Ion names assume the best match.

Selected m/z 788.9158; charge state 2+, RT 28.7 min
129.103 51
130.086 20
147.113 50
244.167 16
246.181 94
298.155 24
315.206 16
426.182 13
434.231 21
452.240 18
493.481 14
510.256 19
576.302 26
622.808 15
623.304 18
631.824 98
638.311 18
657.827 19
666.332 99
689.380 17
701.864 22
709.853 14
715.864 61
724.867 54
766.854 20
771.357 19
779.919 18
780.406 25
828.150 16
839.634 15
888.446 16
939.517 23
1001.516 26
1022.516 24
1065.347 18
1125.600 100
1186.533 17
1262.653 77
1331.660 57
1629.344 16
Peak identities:
* 147.113 = y1
* 246.181 = y2
* 576.302 = y5
* 689.380 = y6
* 939.517 = y8
* 1125.600 = y10
* 1262.653 = y11
* 631.824 = y11^2+
* 724.867 = y12^2+
* 452.240 = b3
* 638.311 = b5
* 888.446 = b7
* 1001.516 = b8
* 1331.660 = b11
* 666.332 = b11^2+
* 715.864 = b12^2+
* 129.103 = y1-18
* 130.086 = y1-17
* 623.304 = y11-17^2+
* 298.155 = b2-17
* 434.231 = b3-18
* 657.827 = b11-17^2+
* 779.919 = prec-18^2+
* 780.406 = prec-17^2+
Possible sequences: {"KWHGEHLLTNDVK": 0.99}
Chemical formula: C71H109N21O20
Explained intensity: 79%
Backbone bonds with an ion: 8 of 12
From protein: B-cell lymphoma/leukemia 11B (BCL11B, Q9C0K0)
Protein's organism: Homo sapiens
Residues the ladder does not order: G4-E5, H6-L7, T9-D11

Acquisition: The specimen is from Homo sapiens. Sample conditions: strain: U2OS; treatment: hydroxyurea; time: 2 h; extract: His10-SUMO-2 conjugate purification (denaturing). Peptides were produced with trypsin as the protease. Fragmentation type: HCD.